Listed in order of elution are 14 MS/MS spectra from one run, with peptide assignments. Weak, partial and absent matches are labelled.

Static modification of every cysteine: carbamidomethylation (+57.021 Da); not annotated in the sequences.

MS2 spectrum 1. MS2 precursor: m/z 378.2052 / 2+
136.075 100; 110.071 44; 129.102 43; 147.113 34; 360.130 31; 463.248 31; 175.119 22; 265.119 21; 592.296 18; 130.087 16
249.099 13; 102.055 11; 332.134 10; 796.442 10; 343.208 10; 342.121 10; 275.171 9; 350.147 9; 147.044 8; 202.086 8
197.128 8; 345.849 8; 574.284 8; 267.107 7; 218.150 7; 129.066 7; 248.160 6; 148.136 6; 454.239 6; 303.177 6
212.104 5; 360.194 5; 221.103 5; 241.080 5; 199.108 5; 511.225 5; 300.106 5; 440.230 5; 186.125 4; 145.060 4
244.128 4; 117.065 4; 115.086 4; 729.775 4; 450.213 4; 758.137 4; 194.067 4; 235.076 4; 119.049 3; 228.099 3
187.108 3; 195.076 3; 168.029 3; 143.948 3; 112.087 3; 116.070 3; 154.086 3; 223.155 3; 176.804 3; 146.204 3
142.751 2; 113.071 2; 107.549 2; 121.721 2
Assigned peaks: -
Peptide candidates: unassigned

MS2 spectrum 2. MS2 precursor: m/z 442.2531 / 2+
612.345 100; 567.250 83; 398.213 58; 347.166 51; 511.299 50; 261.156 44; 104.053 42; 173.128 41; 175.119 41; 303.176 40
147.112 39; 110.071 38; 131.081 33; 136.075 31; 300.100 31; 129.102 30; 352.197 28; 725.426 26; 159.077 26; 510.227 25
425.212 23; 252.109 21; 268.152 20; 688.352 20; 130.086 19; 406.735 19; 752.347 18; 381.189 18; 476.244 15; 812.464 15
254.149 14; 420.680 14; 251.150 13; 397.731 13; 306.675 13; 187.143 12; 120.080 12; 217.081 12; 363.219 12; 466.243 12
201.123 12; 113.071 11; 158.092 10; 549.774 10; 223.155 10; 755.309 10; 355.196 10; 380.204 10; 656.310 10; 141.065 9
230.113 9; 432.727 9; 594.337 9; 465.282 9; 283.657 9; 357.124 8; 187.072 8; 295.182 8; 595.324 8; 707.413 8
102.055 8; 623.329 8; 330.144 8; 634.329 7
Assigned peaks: -
Peptide candidates: none found

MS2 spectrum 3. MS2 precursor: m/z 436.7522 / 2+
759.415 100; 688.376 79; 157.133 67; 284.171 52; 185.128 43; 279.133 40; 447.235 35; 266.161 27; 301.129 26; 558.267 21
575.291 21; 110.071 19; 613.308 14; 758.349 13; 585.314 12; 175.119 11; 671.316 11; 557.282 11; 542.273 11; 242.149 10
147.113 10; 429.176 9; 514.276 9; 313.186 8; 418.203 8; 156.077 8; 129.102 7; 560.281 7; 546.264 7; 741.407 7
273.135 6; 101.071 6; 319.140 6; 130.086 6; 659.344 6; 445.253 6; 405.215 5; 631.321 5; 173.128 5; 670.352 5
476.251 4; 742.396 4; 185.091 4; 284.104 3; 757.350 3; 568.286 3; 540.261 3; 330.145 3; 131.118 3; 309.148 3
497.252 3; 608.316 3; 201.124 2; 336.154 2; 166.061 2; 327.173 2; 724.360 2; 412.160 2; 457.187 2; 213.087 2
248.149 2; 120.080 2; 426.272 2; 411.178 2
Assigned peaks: 147.113 y1, 284.171 y2, 447.235 y3, 575.291 y4, 688.376 y5, 759.415 y6, 185.128 b2, 426.272 b4, 129.102 y1-H2O, 130.086 y1-NH3, 266.161 y2-H2O, 557.282 y4-H2O, 558.267 y4-NH3, 157.133 a2, 242.149 LQ internal, 273.135 YH-CO internal, 301.129 YH internal, 313.186 ALQ internal, 405.215 LQY internal, 476.251 ALQY internal, 542.273 LQYH internal, 101.071 imm(Q), 110.071 imm(H)
Peptide candidates:
- IALQYHK (98%)
Mods: none | Precursor error: -2.0 ppm | Cleavages seen: 6 of 6

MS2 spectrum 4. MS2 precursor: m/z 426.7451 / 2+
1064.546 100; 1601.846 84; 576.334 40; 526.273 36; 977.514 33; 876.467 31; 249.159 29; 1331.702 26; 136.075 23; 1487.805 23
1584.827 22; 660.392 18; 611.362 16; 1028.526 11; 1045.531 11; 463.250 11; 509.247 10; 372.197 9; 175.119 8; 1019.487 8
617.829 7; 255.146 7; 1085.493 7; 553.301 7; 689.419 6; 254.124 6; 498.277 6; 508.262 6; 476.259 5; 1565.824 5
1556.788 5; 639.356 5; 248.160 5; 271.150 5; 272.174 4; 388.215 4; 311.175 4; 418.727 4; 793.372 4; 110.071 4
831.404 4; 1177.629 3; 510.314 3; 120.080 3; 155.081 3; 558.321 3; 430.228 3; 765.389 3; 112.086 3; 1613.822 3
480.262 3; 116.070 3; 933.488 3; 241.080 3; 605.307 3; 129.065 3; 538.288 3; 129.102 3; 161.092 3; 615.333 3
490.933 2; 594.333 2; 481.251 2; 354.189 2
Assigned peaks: -
Peptide candidates: none found

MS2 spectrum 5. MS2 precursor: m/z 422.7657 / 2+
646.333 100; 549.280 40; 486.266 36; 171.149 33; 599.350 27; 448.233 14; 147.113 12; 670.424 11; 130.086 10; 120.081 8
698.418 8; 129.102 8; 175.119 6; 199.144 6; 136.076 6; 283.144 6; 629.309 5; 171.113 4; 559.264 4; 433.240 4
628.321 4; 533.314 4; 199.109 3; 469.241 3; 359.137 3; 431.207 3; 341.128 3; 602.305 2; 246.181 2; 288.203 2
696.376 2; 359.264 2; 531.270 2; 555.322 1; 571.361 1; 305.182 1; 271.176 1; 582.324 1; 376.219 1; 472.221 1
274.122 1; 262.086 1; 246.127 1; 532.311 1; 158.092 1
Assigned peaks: -
Peptide candidates: unassigned

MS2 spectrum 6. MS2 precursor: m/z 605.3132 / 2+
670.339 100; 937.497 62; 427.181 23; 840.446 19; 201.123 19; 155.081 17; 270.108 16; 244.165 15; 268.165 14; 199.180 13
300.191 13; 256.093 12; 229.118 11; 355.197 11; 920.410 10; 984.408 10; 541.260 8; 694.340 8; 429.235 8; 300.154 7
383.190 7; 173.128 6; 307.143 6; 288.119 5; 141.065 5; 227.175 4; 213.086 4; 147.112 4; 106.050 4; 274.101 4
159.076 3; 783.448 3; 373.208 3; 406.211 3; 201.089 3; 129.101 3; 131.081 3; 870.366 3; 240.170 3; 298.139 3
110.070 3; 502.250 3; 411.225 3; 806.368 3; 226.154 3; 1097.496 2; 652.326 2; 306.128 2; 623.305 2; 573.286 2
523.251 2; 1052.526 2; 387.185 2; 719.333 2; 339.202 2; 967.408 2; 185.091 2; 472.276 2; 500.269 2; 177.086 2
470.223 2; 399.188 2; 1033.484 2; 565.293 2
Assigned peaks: -
Peptide candidates: no confident match

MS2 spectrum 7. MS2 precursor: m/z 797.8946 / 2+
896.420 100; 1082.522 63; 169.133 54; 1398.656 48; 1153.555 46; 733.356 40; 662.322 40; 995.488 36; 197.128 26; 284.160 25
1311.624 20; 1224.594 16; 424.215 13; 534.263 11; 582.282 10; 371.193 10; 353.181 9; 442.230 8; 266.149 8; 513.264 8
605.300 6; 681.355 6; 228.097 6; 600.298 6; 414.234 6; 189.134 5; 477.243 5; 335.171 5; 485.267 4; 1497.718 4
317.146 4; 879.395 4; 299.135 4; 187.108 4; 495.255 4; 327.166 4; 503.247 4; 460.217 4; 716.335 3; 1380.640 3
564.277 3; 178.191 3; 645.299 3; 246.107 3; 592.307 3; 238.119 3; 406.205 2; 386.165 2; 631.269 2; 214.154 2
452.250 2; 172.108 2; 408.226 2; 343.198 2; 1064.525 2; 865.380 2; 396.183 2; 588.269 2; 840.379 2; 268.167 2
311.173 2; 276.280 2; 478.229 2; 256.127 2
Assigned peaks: -
Peptide candidates: not identified

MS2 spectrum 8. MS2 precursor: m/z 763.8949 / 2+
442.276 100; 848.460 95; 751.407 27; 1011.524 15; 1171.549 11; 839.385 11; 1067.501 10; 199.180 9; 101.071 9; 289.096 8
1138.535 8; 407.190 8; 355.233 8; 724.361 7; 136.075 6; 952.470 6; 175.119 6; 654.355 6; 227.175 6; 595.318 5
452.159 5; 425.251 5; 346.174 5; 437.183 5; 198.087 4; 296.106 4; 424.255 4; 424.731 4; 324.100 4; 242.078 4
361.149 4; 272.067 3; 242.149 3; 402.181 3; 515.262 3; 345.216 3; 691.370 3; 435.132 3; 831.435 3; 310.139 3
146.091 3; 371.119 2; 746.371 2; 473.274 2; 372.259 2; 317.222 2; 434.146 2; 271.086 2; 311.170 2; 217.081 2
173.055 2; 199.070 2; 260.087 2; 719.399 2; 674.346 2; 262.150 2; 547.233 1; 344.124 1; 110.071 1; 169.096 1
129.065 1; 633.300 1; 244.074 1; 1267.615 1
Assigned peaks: -
Peptide candidates: no reliable match

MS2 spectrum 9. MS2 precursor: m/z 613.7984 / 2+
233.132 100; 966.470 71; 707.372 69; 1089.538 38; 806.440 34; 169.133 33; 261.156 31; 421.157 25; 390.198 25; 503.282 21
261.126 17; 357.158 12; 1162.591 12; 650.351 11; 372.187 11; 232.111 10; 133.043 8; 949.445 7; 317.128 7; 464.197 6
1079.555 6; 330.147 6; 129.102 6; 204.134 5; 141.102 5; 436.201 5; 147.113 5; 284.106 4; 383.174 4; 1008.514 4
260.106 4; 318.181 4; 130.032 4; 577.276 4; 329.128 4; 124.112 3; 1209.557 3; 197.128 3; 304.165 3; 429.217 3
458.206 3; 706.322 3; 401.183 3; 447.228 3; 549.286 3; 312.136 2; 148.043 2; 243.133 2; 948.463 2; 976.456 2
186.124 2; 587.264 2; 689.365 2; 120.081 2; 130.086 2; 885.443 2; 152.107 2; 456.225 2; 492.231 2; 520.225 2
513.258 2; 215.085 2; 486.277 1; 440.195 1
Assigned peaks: -
Peptide candidates: unknown

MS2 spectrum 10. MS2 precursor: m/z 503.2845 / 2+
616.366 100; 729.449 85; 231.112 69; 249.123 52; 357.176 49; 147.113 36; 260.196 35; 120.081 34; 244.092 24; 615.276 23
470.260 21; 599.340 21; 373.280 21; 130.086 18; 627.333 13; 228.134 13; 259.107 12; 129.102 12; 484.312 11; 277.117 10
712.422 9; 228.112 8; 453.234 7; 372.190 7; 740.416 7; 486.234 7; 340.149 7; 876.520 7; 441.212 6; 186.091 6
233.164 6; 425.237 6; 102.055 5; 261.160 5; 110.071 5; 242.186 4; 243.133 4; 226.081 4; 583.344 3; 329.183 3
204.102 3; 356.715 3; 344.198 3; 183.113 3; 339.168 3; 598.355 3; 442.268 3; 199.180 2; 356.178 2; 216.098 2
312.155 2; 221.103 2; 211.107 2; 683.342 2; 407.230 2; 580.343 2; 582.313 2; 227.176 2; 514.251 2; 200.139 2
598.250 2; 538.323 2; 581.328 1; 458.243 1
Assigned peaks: 147.113 y1, 260.196 y2, 373.280 y3, 616.366 y5, 729.449 y6, 876.520 y7, 277.117 b2, 129.102 y1-H2O, 130.086 y1-NH3, 242.186 y2-H2O, 484.312 y4-H2O, 598.355 y5-H2O, 599.340 y5-NH3, 712.422 y6-NH3, 356.715 y6-NH3 2+, 259.107 b2-H2O, 372.190 b3-H2O, 486.234 b4-H2O, 615.276 b5-H2O, 102.055 a1, 249.123 a2, 199.180 LL-CO internal, 200.139 LN-CO internal, 216.098 NE-CO internal, 226.081 NE-H2O internal, 227.176 LL internal, 228.134 LN internal, 233.164 FL-CO internal, 243.133 EL internal, 244.092 NE internal, 261.160 FL internal, 339.168 LNE-H2O internal, 357.176 LNE internal, 470.260 LNEL internal, 120.081 imm(F)
Peptide candidates:
- EFLNELLK (95%)
Mods: none | Precursor error: +0.2 ppm | Cleavages seen: 6 of 7

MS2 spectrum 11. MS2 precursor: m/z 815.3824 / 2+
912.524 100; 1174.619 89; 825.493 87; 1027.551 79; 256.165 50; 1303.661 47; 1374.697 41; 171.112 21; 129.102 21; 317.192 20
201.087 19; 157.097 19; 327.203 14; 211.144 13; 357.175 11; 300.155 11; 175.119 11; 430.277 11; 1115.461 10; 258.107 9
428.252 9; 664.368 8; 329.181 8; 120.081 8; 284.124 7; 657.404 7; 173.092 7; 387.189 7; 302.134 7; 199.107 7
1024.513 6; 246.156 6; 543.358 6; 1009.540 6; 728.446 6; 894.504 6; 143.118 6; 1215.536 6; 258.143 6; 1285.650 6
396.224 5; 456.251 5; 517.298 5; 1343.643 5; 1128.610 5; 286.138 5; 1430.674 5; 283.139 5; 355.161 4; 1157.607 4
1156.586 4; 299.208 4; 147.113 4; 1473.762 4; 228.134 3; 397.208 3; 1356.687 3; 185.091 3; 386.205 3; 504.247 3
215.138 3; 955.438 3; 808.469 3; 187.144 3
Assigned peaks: -
Peptide candidates: no confident match

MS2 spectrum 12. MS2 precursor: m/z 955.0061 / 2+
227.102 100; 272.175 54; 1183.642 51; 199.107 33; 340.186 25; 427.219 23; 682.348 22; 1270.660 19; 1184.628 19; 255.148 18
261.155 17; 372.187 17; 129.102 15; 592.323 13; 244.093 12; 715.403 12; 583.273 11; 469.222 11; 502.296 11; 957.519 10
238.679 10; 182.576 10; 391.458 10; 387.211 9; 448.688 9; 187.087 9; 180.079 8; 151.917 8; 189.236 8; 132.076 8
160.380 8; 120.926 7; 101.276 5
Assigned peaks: 261.155 y2, 502.296 y4, 715.403 y6, 957.519 y8, 1183.642 y10, 592.323 y10 2+, 1270.660 y11, 129.102 y1-H2O, 372.187 y3-NH3, 272.175 a2, 340.186 IPE internal, 427.219 PELS internal, 583.273 PEEIN internal
Peptide candidates:
- WIPELSPEEINVIQNK (90%)
Mods: none | Precursor error: -0.9 ppm | Cleavages seen: 6 of 15

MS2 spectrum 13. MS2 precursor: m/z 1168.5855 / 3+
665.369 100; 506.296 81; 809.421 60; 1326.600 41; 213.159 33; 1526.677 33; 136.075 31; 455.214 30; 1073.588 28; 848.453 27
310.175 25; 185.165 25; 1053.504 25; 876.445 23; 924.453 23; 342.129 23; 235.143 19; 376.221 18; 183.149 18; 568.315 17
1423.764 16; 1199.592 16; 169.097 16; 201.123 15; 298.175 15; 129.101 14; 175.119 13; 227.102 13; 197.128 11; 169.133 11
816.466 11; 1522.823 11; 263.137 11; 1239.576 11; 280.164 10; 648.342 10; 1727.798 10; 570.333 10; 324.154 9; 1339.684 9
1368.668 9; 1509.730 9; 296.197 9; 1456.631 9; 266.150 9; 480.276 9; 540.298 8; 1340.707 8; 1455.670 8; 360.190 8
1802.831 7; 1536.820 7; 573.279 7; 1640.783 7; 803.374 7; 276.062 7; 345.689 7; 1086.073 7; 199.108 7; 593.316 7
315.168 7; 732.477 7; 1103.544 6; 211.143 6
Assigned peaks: -
Peptide candidates: no confident match

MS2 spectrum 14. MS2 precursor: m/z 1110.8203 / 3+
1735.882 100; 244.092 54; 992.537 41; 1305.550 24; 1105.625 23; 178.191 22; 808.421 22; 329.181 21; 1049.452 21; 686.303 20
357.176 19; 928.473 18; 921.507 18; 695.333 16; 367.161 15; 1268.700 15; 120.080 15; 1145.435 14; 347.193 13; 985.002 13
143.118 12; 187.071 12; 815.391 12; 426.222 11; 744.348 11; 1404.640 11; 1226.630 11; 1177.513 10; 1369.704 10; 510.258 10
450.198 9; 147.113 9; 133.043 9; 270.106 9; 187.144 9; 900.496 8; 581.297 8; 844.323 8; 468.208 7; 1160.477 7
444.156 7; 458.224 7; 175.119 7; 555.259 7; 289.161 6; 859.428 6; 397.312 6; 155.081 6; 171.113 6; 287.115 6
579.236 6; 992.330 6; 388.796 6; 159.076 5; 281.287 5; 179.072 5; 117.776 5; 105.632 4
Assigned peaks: 175.119 y1, 289.161 y2, 426.222 y3, 555.259 y4, 686.303 y5, 1049.452 y8, 1177.513 y9, 1305.550 y10, 1404.640 y11, 1160.477 y9-NH3, 187.144 a2, 120.080 imm(F), 133.043 imm(C(cam))
Peptide candidates:
- LTPGCEAEAETEAICFFVQQFTDMEHNR (90%)
Mods: only the fixed ones | Precursor error: -1.1 ppm | Cleavages seen: 9 of 27

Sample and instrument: The protease here was trypsin. The peptides were measured on Orbitrap Fusion Lumos.